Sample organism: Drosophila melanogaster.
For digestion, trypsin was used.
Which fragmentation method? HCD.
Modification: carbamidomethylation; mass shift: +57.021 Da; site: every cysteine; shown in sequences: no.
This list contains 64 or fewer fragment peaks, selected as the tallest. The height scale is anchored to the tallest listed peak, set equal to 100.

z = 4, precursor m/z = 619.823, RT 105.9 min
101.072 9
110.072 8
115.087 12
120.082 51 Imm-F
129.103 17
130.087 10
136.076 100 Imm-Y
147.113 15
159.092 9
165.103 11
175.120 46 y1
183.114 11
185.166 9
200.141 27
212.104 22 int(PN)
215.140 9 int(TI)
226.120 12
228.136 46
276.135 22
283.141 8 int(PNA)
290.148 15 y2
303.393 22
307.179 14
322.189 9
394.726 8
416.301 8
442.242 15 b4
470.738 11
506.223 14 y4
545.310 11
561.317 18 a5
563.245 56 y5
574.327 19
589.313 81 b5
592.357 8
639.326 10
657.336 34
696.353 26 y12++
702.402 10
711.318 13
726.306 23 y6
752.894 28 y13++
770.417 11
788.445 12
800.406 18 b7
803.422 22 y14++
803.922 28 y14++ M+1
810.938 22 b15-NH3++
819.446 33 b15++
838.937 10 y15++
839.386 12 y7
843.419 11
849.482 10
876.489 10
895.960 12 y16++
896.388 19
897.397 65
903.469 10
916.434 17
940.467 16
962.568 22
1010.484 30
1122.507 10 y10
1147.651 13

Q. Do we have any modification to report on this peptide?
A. None to report.

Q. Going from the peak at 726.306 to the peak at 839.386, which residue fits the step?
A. They sit 113.080 apart, and that matches leucine or isoleucine (L/I) (residue mass 113.084).

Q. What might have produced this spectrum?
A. VRDAFPNATIIRPADIYGSEDR - 99%
Likely co-fragmented peptide: IPQGWGYNPWSQTGHK, 3+, precursor 619.30. Ions: 147.113 is y1; 639.326 is b6; 657.336 is y6; 843.419 is y7; 916.434 is b8; 940.467 is y8